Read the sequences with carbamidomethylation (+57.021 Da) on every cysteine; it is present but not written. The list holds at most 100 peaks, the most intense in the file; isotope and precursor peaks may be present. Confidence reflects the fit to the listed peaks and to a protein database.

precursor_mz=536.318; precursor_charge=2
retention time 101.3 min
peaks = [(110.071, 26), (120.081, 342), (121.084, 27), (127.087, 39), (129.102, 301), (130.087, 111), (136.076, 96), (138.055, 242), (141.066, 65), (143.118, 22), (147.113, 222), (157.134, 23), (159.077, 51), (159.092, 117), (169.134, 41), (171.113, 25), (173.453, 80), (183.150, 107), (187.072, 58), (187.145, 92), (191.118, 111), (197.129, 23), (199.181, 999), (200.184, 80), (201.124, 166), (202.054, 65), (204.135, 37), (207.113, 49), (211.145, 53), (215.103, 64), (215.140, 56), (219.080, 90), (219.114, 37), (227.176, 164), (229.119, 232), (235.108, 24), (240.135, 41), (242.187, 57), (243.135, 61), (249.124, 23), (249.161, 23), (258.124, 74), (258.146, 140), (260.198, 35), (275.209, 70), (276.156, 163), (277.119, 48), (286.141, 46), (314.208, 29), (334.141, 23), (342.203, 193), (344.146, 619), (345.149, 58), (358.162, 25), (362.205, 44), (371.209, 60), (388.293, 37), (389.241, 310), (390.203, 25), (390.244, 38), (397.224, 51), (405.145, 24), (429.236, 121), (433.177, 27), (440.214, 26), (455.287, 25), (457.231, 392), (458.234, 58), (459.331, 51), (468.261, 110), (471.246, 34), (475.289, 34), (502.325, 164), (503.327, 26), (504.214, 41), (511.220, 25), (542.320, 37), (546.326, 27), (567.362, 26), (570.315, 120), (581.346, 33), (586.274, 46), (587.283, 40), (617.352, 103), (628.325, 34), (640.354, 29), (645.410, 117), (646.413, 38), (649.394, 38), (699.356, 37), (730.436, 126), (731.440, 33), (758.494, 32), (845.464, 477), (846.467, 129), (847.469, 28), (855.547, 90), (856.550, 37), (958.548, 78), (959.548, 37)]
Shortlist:
#1 LIDLDILEK - 99%
Elemental formula: C49H86N10O16
Monoisotopic mass: 1070.6223 Da
Share of listed intensity explained: 55%
Protein's organism: Fusobacterium nucleatum
Observed mass: 1070.621 Da
Explained peaks:
147.113 → y1
276.156 → y2
389.241 → y3
502.325 → y4
617.352 → y5
730.436 → y6
845.464 → y7
958.548 → y8
227.176 → b2
342.203 → b3
455.287 → b4
570.315 → b5
129.102 → y1-H2O
130.087 → y1-NH3
258.146 → y2-H2O
199.181 → a2
314.208 → a3
542.320 → a5
344.146 → DLD internal
457.231 → IDLD internal
471.246 → DILE internal
200.184 → a2 M+1
345.149 → DLD internal M+1
390.244 → y3 M+1
458.234 → IDLD internal M+1
503.327 → y4 M+1
731.440 → y6 M+1
846.467 → y7 M+1
847.469 → y7 M+2
959.548 → y8 M+1
Probably co-isolated: AM(+15.99)VDAFTPIWALKK (3+, m/z 536.29): b2 219.080, y2 275.209, y3 388.293, b4 433.177, y4 459.331, b5 504.214, y5 645.410, y6 758.494, y7 855.547

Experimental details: Sampled organism(s): Fusobacterium nucleatum subsp. nucleatum ATCC 23726. The sample: strain: ATCC 23726; material: cells; genome: NZ_CP028109.1. The protein sample was treated with trypsin for digestion. The measurements used Orbitrap Fusion as the mass spectrometer and HCD for fragmentation.